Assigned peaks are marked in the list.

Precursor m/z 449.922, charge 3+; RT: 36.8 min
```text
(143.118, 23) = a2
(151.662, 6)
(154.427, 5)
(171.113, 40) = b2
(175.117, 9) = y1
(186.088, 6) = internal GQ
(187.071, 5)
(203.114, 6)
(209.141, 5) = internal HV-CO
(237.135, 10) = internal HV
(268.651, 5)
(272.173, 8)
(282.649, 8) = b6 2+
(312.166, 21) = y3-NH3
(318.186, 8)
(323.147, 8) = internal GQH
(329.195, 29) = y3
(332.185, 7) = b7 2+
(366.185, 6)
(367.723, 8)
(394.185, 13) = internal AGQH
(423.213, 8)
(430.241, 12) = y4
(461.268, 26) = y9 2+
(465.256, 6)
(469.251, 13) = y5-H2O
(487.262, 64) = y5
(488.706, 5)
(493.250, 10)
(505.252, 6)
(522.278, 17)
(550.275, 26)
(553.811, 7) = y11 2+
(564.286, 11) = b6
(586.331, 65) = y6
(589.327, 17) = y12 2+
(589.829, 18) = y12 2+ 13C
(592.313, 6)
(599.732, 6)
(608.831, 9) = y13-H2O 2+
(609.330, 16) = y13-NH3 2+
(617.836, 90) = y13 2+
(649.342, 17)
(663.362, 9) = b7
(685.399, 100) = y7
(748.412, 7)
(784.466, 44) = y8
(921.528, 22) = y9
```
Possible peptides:
* LGAGQHVVVGTPGR | 99%
Molecular formula: C58H98N20O17; Share of listed intensity explained: 80%; Protein match: Eukaryotic initiation factor 4A (RvY_12349, A0A1D1VJ68); Location: 160-173; Taxon: Ramazzottius varieornatus; Neutral mass: 1346.744 Da; Order not shown by the fragments: G4-Q5, P12-G13

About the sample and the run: Species listed for the study: Ramazzottius varieornatus and Hypsibius exemplaris. Digestion protease: trypsin. The fragmentation method was HCD, and the measurements were made on Orbitrap Exploris 480.